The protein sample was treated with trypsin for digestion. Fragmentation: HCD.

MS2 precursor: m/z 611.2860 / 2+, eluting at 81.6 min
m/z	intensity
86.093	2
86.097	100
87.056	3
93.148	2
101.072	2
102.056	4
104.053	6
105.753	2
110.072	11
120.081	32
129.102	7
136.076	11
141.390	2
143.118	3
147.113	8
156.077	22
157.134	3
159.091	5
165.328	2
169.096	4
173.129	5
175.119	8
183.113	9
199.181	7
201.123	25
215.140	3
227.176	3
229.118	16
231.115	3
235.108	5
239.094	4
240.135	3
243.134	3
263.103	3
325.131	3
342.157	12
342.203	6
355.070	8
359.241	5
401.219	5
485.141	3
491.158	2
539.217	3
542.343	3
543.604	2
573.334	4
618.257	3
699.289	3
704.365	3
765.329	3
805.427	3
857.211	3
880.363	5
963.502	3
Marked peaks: 156.077: y1 +H, 342.157: y2 +W, 765.329: y5 +FFE, 880.363: y6 +D, 229.118: b2 +LD, 342.203: b3 +L, 201.123: a2, 235.108: int. DF-CO, 263.103: int. DF, 539.217: int. DFFE, 86.097: Imm-L/I, 102.056: Imm-E, 110.072: Imm-H, 120.081: Imm-F, 159.091: Imm-W
Suggested sequence: LDLDFFEWH
Confidence: 99%
Chemical formula: C60H76N12O16
Error: +5.9 ppm
Intensity explained: 62%
Bond coverage: 5 of 8
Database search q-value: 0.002